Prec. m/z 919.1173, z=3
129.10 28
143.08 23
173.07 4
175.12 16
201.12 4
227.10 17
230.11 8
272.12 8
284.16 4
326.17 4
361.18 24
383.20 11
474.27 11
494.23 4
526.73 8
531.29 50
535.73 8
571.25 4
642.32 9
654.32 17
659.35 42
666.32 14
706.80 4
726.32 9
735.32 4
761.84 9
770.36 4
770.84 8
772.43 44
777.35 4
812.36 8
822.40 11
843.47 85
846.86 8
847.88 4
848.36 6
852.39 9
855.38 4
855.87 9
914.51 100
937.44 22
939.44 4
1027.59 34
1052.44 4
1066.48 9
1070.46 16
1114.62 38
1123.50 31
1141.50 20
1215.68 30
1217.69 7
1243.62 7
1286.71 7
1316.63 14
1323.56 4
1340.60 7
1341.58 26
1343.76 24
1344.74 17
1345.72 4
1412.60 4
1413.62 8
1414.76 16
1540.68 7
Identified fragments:
175.12: y1 +R
361.18: y3 +GE
474.27: y4 +L
531.29: y5 +G
659.35: y6 +Q
772.43: y7 +L
843.47: y8 +A
914.51: y9 +A
1027.59: y10 +L
1114.62: y11 +S
1215.68: y12 +T
1286.71: y13 +A
1414.76: y15 +AG
143.08: b2 +AA
272.12: b3 +E
654.32: b6 +PER
822.40: b8 +PA
937.44: b9 +D
1066.48: b10 +E
1123.50: b11 +G
1341.58: b12 +W(diox)
1412.60: b13 +A
706.80: b13(2+)
735.32: b14(2+) +G
1540.68: b15 +A
770.84: b15(2+)
642.32: y6-NH3
1323.56: b12-H2O
726.32: b14-H2O(2+)
761.84: b15-H2O(2+)
812.36: b16-H2O(2+)
855.87: b17-H2O(2+)
201.12: internal-SL
227.10: internal-EP
230.11: internal-GAT
383.20: internal-PER
666.32: internal-PERPAD
ID: AAEPERPADEGW(diox)AGATSLAALQGLGER
Probability: 90%
Modified residues: dioxidation on W12 | Formula: C116H183N35O43 | Explained intensity: 77% | Cleavages seen: 21 of 26 | Measured neutral mass: 2754.330 Da

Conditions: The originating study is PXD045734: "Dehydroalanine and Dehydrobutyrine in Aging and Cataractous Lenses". The sample was sourced from Homo sapiens. The sample: material: lens fiber cells; extract: urea-insoluble fraction. Digested with trypsin. The measurements used Q Exactive as the mass spectrometer and HCD for fragmentation.